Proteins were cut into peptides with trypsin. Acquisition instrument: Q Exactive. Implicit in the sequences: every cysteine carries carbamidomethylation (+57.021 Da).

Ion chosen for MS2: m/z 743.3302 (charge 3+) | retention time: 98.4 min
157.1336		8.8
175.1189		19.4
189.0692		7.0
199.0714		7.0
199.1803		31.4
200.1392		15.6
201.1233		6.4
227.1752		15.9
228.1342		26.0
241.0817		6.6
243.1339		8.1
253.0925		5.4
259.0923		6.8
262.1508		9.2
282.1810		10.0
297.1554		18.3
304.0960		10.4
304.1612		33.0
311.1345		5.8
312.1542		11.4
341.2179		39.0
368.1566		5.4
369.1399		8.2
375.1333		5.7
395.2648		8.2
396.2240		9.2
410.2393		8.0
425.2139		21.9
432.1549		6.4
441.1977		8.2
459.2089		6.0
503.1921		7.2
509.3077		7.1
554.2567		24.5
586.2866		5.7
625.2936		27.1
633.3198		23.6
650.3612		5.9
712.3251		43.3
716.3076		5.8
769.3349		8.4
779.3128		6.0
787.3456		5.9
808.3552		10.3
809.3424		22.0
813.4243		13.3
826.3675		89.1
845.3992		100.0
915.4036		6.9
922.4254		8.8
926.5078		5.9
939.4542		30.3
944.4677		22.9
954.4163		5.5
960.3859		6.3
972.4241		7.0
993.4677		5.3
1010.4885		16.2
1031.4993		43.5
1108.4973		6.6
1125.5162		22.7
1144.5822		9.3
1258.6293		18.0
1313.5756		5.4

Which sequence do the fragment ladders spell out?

Taking the precursor at m/z 743.3302 with its charge of 3+, we get a neutral mass of 2226.969 Da.

y series, C-terminal end first, starting from the mass of water plus a proton (19.018):
y1 175.1189: +156.1011 = R
y2 262.1508: +87.0319 = S
y3 425.2139: +163.0631 = Y
y4 554.2567: +129.0428 = E
y5 625.2936: +71.0369 = A
y6 712.3251: +87.0315 = S
y7 826.3675: +114.0424 = N
y8 939.4542: +113.0867 = L/I
y9 1010.4885: +71.0343 = A
y10 1125.5162: +115.0277 = D
y12 1313.5756: +188.0594 = a gap (could be G + M, in either order)
Final y -> MH+: 914.40 = an unread stretch

With a proton (1.007) as the starting point, the b ladder from the N-terminus reads:
b ion 459.2089: +458.2016 = an unread stretch
b ion 716.3076: +257.0987 = a gap (could be A + W, or C(+57.02) + P, or E + Q, in either order)
b ion 787.3456: +71.0380 = A
b ion 915.4036: +128.0580 = a gap (could be Q, or A + G, in either order)
b ion 972.4241: +57.0205 = G

b 972.4241 plus y 1125.5162 differs from the neutral mass plus two protons by 131.04 = M

That gives [gap 458.2016][gap 257.0987]A[gap 128.0580]GMDALNSAEYSR; these steps do not settle the rest. Each L may be isoleucine.

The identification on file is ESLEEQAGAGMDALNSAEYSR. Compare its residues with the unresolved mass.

ESLE accounts for the 458.2016 gap (calc. 458.201).
EQ accounts for the 257.0987 gap (calc. 257.101).
GA accounts for the 128.0580 gap (calc. 128.059).
The peptide's calculated mass is 2226.970 Da.

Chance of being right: 99%
Annotated peaks:
175.1189 y1
189.0692 internal-GM
199.0714 b2-H2O
200.1392 internal-LN-CO
201.1233 internal-SL
228.1342 internal-LN
241.0817 internal-EE-H2O
243.1339 internal-LE
259.0923 internal-EE
262.1508 y2
304.0960 internal-GMD
312.1542 b3-H2O
375.1333 internal-AGMD
425.2139 y3
441.1977 b4-H2O
459.2089 b4
554.2567 y4
625.2936 y5
712.3251 y6
716.3076 b6
769.3349 b7-H2O
787.3456 b7
808.3552 y7-H2O
809.3424 y7-NH3
826.3675 y7
915.4036 b9
922.4254 y8-NH3
939.4542 y8
954.4163 b10-H2O
972.4241 b10
993.4677 y9-NH3
1010.4885 y9
1108.4973 y10-NH3
1125.5162 y10
1313.5756 y12
Another precursor seems to contribute: LINLSVPDTIDER/2 at m/z 742.90, with b2 227.1752, y2 304.1612, b3 341.2179, y5 633.3198, y7 845.3992, y8 944.4677, y9 1031.4993, y10 1144.5822, y11 1258.6293